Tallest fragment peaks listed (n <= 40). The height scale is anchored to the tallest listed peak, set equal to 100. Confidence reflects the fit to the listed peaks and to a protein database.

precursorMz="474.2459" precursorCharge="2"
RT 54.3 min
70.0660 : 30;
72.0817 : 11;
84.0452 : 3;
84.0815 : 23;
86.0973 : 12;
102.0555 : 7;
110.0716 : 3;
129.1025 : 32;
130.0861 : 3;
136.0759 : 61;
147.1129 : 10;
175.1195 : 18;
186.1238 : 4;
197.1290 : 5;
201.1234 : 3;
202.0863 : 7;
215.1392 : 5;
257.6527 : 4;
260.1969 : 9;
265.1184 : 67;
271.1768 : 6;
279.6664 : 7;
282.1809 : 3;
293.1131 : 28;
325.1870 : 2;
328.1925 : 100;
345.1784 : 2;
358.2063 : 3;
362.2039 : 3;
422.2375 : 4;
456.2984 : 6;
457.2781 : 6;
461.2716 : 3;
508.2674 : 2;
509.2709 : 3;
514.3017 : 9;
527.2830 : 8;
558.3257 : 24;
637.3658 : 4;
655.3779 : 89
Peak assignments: y1 (147.11), y3 (362.20), y4 (461.27), y5 (558.33), y5^2+ (279.67), y6 (655.38), y6^2+ (328.19), b2 (293.11), y1-18 (129.10), y1-17 (130.09), y3-17 (345.18), y6-18 (637.37), a2 (265.12), internal PV (197.13), internal PVQ (325.19), internal PPVQ (422.24), internal PPVQS (509.27), immonium P (70.07), immonium V (72.08), immonium E-18 (84.05), immonium K-17 (84.08), immonium E (102.06), immonium Y (136.08)
Peptide: YEPPVQSK
Est. probability: 99%
PTMs: none | Elemental formula: C43H66N10O14 | Theoretical neutral mass: 946.4760 Da | Share of listed intensity explained: 83% | Cleavages seen: 5 of 7 | From protein: 26S proteasome regulatory subunit 4 homolog (RPT2, P40327) | Location: 23-30 | Taxon: Saccharomyces cerevisiae | Precursor neutral mass: 946.477 Da | Order not fixed by the main ion series: Y1-E2, Q6-S7

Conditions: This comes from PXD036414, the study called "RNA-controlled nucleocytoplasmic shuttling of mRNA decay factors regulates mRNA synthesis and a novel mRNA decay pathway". The sample was sourced from Saccharomyces cerevisiae. The study asks how nucleocytoplasmic shuttling of the yeast mRNA decay factor Xrn1, imported by the karyopherin Kap120 through two nuclear localization sequences, controls mRNA synthesis and decay. Proteomics runs profile the interactome of FLAG-tagged Xrn1 purified from yeast. Experimental condition: treatment: anti-FLAG pull-down (bait Xrn1-FLAG); extract: SDS-PAGE in-gel tryptic digest. For digestion, trypsin was used. Tandem mass spectra were obtained on Q Exactive by means of HCD fragmentation.